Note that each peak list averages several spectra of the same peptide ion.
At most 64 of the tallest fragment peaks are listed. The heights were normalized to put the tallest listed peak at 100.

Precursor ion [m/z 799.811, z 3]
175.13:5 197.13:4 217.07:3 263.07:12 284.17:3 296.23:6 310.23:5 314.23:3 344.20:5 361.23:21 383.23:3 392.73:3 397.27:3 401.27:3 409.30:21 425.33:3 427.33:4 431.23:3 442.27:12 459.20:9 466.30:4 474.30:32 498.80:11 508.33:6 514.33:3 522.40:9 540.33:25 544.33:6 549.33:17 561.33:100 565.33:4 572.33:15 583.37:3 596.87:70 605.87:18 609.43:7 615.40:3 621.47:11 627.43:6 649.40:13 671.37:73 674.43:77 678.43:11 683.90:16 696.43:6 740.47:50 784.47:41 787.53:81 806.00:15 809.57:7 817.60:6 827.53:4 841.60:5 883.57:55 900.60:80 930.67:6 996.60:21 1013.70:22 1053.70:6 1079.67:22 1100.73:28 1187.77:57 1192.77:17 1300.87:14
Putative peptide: M[+15.9949]DPVLVLVLTLSSLLLLSLWR
Conf.: 99%
Mods: oxidation on M1; Elemental formula: C113H193N25O29S; Monoisotopic mass: 2396.4117 Da; Bond coverage: 18 of 20; From protein: Cytochrome P450 2C11 (Cyp2c11, P08683); Residues: 1-21; Organism: Rattus norvegicus
Peak labels: 175.13: y1+ | 361.23: y2+ | 474.30: y3+ | 561.33: y4+ | 674.43: y5+ | 787.53: y6+ | 900.60: y7+ | 1013.70: y8+ | 1100.73: y9+ | 1187.77: y10+ | 1300.87: y11+ | 263.07: b2+ | 459.20: b4+ | 572.33: b5+ | 671.37: b6+ | 784.47: b7+ | 883.57: b8+ | 996.60: b9+ | 498.80: b9++ | 549.33: b10++ | 605.87: b11++ | 649.40: b12++ | 806.00: b15++ | 344.20: y2-NH3+ | 1079.67: b10-H2O+ | 540.33: b10-H2O++ | 1192.77: b11-H2O+ | 596.87: b11-H2O++ | 683.90: b13-H2O++ | 740.47: b14-H2O++ | 431.23: a4+

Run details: The sample was obtained from Rattus norvegicus. For these spectra the fragmentation method was CID. MS2 resolution: low (0.5 m/z tolerance).